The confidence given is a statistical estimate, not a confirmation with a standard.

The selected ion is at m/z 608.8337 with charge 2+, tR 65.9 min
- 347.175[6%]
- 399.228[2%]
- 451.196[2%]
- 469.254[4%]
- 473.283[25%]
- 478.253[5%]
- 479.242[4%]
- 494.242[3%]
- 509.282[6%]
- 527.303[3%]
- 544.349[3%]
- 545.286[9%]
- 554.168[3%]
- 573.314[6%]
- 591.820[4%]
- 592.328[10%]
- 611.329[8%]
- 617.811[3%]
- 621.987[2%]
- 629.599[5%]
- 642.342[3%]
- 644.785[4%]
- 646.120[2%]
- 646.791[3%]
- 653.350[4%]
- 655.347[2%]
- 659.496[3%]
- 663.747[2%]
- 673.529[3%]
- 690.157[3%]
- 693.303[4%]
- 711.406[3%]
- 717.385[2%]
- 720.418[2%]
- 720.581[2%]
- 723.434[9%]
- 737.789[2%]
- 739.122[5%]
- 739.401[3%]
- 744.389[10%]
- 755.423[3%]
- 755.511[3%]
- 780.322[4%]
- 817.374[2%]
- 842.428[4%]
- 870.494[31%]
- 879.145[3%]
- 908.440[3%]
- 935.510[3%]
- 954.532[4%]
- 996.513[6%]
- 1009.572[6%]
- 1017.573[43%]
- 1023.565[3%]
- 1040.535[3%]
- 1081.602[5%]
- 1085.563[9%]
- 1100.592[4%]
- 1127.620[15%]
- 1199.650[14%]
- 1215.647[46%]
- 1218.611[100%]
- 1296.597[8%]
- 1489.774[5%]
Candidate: AQFFIHPLMI, probability 0.99
Modified residues: none | Mass error: +4.4 ppm | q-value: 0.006 | Organism: Homo sapiens | Observed mass: 1215.653 Da
Labelled peaks:
- 347.175[6%] <b3>
- 399.228[2%] <?>
- 451.196[2%] <?>
- 469.254[4%] <b8-NH3^2>
- 473.283[25%] <y4>
- 478.253[5%] <?>
- 479.242[4%] <internal HPLM>
- 494.242[3%] <b4>
- 509.282[6%] <y8^2>
- 527.303[3%] <?>
- 544.349[3%] <?>
- 545.286[9%] <internal FFIH>
- 554.168[3%] <?>
- 573.314[6%] <y9^2>
- 591.820[4%] <?>
- 592.328[10%] <?>
- 611.329[8%] <?>
- 617.811[3%] <?>
- 621.987[2%] <?>
- 629.599[5%] <?>
- 642.342[3%] <?>
- 644.785[4%] <?>
- 646.120[2%] <?>
- 646.791[3%] <?>
- 653.350[4%] <?>
- 655.347[2%] <?>
- 659.496[3%] <?>
- 663.747[2%] <?>
- 673.529[3%] <?>
- 690.157[3%] <?>
- 693.303[4%] <?>
- 711.406[3%] <?>
- 717.385[2%] <?>
- 720.418[2%] <?>
- 720.581[2%] <?>
- 723.434[9%] <y6>
- 737.789[2%] <?>
- 739.122[5%] <?>
- 739.401[3%] <?>
- 744.389[10%] <b6>
- 755.423[3%] <?>
- 755.511[3%] <?>
- 780.322[4%] <?>
- 817.374[2%] <?>
- 842.428[4%] <?>
- 870.494[31%] <y7>
- 879.145[3%] <?>
- 908.440[3%] <?>
- 935.510[3%] <?>
- 954.532[4%] <b8>
- 996.513[6%] <?>
- 1009.572[6%] <?>
- 1017.573[43%] <y8>
- 1023.565[3%] <?>
- 1040.535[3%] <?>
- 1081.602[5%] <?>
- 1085.563[9%] <b9>
- 1100.592[4%] <?>
- 1127.620[15%] <?>
- 1199.650[14%] <?>
- 1215.647[46%] <?>
- 1218.611[100%] <?>
- 1296.597[8%] <?>
- 1489.774[5%] <?>

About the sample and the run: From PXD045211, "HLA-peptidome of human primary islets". Sample organism: Homo sapiens. No protease was used to prepare these peptides. Acquisition was done on timsTOF SCP.